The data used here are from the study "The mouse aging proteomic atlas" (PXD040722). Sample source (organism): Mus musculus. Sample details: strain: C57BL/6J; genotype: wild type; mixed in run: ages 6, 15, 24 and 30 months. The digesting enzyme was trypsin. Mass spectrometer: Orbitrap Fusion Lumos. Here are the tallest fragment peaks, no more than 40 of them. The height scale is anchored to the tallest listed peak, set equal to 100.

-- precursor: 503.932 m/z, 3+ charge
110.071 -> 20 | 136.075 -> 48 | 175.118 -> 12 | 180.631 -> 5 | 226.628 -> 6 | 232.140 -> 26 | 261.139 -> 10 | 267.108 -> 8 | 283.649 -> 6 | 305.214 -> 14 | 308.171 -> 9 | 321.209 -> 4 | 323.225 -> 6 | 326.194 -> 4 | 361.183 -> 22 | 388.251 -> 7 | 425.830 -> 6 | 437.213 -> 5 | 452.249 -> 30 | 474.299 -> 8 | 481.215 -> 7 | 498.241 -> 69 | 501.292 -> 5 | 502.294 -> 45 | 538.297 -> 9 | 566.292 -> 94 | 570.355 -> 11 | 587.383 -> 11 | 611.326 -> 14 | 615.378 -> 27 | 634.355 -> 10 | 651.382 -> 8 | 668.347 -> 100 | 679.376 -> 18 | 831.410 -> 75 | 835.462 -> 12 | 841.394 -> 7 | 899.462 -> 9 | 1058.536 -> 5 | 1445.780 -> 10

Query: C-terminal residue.
R (arginine).

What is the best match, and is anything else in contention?
1) [+304.2071]-M[+15.9949]NLYGLHEGR (confidence 99%)

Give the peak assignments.
175.12: y1 +R; 232.14: y2 +G; 361.18: y3 +E; 498.24: y4 +H; 611.33: y5 +L; 668.35: y6 +G; 831.41: y7 +Y; 1058.54: y9 +NL; 452.25: b1 +[+304.2071]-M[+15.9949]; 566.29: b2 +N; 679.38: b3 +L; 899.46: b5 +YG; 481.22: y4-NH3; 502.29: b2-CH4SO; 615.38: b3-CH4SO; 835.46: b5-CH4SO; 538.30: a2; 651.38: a3; 267.11: internal-HE; 308.17: internal-GLH; 437.21: internal-GLHE; 110.07: Imm-H; 136.08: Imm-Y; 305.21: whole tag

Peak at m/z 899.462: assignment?
m/z 899.462 = b5; the first 5 residues (MNLYG), charge 1+.